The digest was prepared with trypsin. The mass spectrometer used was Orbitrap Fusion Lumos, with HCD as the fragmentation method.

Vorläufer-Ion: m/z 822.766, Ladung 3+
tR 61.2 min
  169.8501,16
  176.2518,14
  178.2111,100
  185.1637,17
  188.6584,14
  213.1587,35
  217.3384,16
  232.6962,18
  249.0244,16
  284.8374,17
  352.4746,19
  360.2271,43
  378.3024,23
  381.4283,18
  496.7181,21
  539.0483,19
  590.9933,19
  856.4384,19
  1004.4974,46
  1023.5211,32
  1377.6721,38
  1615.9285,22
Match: VIFVPFSNGKPAGEPIDFATGFR (about even)
What each peak is:
1023.5211,y9
1377.6721,y13
1004.4974,y19++
213.1587,b2
360.2271,b3
185.1637,a2